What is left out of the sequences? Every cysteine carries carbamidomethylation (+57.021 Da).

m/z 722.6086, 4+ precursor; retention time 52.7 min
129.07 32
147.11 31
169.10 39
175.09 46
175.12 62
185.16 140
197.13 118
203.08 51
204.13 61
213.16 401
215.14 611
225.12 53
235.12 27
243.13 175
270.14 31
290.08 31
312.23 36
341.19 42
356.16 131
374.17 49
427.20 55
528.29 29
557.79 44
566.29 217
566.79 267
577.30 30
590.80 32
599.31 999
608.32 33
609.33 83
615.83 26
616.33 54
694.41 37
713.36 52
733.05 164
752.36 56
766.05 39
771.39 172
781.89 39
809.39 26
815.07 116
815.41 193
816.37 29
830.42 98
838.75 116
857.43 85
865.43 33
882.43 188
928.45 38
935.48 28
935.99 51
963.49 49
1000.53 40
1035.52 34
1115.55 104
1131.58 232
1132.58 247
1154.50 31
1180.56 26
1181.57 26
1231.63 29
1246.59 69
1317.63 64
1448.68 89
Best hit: EIMAMN[+0.9840]GNRPIPHIDPSRPMTPQQR (prob. 0.85); else EIMAMNGN[+0.9840]RPIPHIDPSRPMTPQQR (prob. 0.15)
The doubt is over which residue is modified.
Organism: Homo sapiens
Measured neutral mass: 2886.405 Da
Residues the ladder does not order: E1-I2, G7-R9, P10-I11, I14-D15, P16-R18, P19-T21, P22-Q24
Fragment assignments (top candidate): 175.12 (y1) | 528.29 (y4) | 857.43 (y7) | 599.31 (y10^2) | 713.36 (y12^2) | 781.89 (y13^2) | 830.42 (y14^2) | 935.48 (y16^2) | 733.05 (y19^3) | 771.39 (y20^3) | 815.07 (y21^3) | 838.75 (y22^3) | 882.43 (y23^3) | 243.13 (b2) | 374.17 (b3) | 1180.56 (b21^2) | 590.80 (y10-17^2) | 225.12 (b2-18) | 356.16 (b3-18) | 427.20 (b4-18) | 215.14 (a2) | 175.09 (int MA-28) | 203.08 (int MA) | 235.12 (int PH) | 341.19 (int PSR) | 815.41 (y21^3 iso1) | 935.99 (y16^2 iso1)

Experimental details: Organism: Homo sapiens. Sample details: clinical group: histologically normal; time: adult; material: ovary; extract: basic reversed-phase peptide fractionation; method: basic reversed-phase fractionation, LTQ Orbitrap Elite; fraction: 16. For digestion, trypsin was used. Fragmented using HCD.